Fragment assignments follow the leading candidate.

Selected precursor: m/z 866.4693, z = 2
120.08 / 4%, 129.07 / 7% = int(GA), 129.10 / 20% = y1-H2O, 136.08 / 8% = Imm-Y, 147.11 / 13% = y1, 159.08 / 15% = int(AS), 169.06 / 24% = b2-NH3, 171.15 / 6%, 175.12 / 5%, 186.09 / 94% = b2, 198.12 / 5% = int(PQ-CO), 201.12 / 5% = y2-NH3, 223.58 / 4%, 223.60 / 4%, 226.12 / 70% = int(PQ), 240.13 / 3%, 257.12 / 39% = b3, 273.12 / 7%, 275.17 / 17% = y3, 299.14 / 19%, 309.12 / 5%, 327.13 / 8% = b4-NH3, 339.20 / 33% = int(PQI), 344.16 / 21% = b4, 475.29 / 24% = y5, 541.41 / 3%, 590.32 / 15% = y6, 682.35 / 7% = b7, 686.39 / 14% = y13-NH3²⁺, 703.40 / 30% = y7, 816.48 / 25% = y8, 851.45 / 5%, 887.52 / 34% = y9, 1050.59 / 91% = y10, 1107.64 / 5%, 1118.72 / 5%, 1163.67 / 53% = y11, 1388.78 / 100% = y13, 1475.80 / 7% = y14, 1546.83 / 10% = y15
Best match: GQASPQIYALLDSLGAK
Probability correct: 99%
Chemical formula: C77H126N20O25
Calculated mass: 1730.9203 Da
Precursor error: +2.2 ppm
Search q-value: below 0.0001
Source protein: Putative iron/lead transporter (NVIE_013460, A0A060HJ83)
Protein positions: 116-132
Neutral mass: 1730.924 Da
Order taken from the database: G1-Q2, P5-Q6, S13-L14, G15-A16

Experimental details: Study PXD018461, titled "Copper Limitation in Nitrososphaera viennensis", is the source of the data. Taxonomy: Nitrososphaera viennensis EN76. Conditions of this sample: strain: EN76; material: cells; treatment: copper limitation (TETA chelator); time: 13 days; extract: TRIzol protein extract. Digestion was done with trypsin. The peptides were measured on Q Exactive Plus. Where isotope peaks gave a fragment's charge, it was converted to its singly charged m/z.